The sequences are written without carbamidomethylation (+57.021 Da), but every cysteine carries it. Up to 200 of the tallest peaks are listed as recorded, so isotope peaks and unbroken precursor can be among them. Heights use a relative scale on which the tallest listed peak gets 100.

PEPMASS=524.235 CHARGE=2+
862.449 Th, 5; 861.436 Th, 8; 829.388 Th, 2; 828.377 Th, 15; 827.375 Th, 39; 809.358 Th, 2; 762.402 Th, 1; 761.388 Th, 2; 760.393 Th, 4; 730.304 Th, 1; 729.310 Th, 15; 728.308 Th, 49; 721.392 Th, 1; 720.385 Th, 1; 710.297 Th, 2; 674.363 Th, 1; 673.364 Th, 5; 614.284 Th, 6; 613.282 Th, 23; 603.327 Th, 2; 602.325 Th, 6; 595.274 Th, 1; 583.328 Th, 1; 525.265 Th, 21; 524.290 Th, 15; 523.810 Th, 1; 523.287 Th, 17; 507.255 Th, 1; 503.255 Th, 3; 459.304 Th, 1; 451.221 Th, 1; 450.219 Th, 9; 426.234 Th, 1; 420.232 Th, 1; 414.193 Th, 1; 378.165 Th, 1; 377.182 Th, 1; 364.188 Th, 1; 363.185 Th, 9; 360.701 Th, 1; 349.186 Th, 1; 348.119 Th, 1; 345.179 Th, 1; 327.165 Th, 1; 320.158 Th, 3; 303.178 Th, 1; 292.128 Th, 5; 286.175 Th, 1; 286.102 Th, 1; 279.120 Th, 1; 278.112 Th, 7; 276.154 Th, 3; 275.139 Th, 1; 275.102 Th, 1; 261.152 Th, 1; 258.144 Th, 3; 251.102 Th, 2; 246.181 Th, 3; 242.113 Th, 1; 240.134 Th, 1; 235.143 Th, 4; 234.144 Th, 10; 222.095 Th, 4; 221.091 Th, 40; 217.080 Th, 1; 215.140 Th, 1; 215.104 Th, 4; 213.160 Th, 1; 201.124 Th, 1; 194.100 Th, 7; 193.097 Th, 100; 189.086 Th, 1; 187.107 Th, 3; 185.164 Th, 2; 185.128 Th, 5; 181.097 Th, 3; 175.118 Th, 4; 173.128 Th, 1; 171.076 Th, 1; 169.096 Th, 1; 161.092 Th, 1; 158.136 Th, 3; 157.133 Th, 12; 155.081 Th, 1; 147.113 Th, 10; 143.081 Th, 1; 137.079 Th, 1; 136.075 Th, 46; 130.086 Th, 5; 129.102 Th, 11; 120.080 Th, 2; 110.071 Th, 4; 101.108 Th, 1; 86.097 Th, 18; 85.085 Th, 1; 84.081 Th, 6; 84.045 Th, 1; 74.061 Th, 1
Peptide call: GYVDYSSEK - 99%
Molecular formula: C46H66N10O18 | Explained intensity: 67% | Bond coverage: 7 of 8 | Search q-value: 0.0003 | Observed mass: 1046.455 Da | Order not shown by the fragments: G1-Y2
Annotation:
a_2 193.097
y_6 728.308
imm Y 136.075
b_2 221.091
y_7 827.375
y_5 613.282
y_7 isotope 828.377
y_6 isotope 729.310
y_1-H2O 129.102
y_1 147.113
y_4 450.219
y_3 363.185
a_2 isotope 194.100
y_5 isotope 614.284
imm K-NH3 84.081
y_1-NH3 130.086
int. VD 215.104
b_2 isotope 222.095
int. VD-CO 187.107
y_2 276.154
y_2-H2O 258.144
b_3 320.158
y_6-H2O 710.297
int. YS 251.102
y_7-H2O 809.358
y_4 isotope 451.221
imm E-H2O 84.045
y_5-H2O 595.274
int. YVD 378.165
imm Y isotope 137.079
y_7^2+ 414.193
y_3-H2O 345.179
y_3 isotope 364.188
int. SE-CO 189.086
imm K 101.108
int. SE 217.080
imm K-NH3 isotope 85.085

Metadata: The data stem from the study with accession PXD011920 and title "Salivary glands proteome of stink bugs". The sample: material: salivary glands (mature females); extract: soluble protein, trypsin digest. The proteins had been digested by trypsin. The experiment used Q Exactive Plus as its mass spectrometer.